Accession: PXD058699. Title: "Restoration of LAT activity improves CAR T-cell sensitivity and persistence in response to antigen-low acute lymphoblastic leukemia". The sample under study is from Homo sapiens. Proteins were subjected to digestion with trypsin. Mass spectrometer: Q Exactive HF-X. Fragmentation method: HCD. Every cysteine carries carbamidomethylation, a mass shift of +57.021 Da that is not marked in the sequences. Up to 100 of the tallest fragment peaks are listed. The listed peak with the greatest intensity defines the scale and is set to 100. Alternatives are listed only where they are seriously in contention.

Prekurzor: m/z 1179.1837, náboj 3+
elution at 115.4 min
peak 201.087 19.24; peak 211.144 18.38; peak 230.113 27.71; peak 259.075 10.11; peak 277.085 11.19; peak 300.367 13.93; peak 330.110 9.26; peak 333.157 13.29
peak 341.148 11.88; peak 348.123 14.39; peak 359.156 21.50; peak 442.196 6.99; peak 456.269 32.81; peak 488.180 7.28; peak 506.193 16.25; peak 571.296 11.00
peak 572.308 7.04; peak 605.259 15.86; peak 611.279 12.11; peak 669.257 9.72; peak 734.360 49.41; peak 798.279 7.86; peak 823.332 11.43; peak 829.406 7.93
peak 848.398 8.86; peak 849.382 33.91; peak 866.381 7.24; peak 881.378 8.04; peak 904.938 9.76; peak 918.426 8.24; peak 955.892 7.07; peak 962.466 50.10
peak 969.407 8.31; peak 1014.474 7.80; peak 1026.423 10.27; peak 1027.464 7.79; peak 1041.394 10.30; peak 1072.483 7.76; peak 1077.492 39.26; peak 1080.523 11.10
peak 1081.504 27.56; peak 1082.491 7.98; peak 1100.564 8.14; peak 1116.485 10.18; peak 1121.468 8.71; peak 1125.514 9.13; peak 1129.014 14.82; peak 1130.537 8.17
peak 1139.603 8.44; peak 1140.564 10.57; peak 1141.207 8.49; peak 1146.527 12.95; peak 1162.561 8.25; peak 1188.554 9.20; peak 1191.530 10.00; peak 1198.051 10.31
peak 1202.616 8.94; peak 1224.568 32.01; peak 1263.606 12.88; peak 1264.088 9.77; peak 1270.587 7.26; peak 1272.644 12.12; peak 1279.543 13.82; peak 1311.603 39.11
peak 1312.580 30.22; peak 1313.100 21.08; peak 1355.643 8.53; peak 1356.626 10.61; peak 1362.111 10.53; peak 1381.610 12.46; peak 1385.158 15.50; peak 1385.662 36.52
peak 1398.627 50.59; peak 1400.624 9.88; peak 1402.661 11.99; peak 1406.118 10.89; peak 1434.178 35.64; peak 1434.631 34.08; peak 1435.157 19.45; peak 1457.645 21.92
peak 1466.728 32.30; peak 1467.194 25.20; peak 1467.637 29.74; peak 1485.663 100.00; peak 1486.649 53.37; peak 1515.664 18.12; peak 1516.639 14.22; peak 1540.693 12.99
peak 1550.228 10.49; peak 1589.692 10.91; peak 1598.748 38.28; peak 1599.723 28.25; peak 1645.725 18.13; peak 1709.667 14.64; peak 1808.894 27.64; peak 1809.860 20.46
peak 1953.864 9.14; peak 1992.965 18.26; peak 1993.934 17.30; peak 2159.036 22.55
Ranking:
1. SAAEM(+15.99)YGSVTEHPS(+79.97)PSPLLSSSFDLDYDFQR(+6.02) | 80%
2. SAAEM(+15.99)YGSVTEHPSPS(+79.97)PLLSSSFDLDYDFQR(+6.02) | 15%
From protein: Heterogeneous nuclear ribonucleoproteins C1/C2 (HNRNPC, P07910)
Position in protein: 100-130
Organism: Homo sapiens
Neutral mass: 3534.529 Da
Peak assignments, assuming the first: 201.087 is int(AE); 211.144 is int(PL); 230.113 is b3; 259.075 is int(EM(+15.99)-H2O); 277.085 is int(EM(+15.99)); 330.110 is int(AEM(+15.99)-H2O); 341.148 is b4-H2O; 348.123 is int(AEM(+15.99)); 359.156 is b4; 442.196 is b5-CH4SO; 456.269 is y3; 488.180 is b5-H2O; 506.193 is b5; 571.296 is y4; 605.259 is b6-CH4SO; 669.257 is b6; 734.360 is y5; 849.382 is y6; 904.938 is y15²⁺; 962.466 is y7; 969.407 is b18²⁺; 1077.492 is y8; 1129.014 is y19²⁺; 1146.527 is precursor-H3PO4³⁺; 1188.554 is y20-H2O²⁺; 1224.568 is y9; 1263.606 is y22-H3PO4²⁺; 1279.543 is b12; 1311.603 is y10; 1312.580 is y22²⁺; 1356.626 is y24-H3PO4²⁺; 1362.111 is y23²⁺; 1381.610 is y11-NH3; 1385.158 is y25-H3PO4²⁺; 1385.662 is y25-H3PO4²⁺+i; 1398.627 is y11; 1467.637 is y12-H2O; 1485.663 is y12; 1515.664 is y26²⁺; 1598.748 is y13; 1709.667 is b16-H2O; 1808.894 is y15; 1992.965 is y17; 2159.036 is y19-H3PO4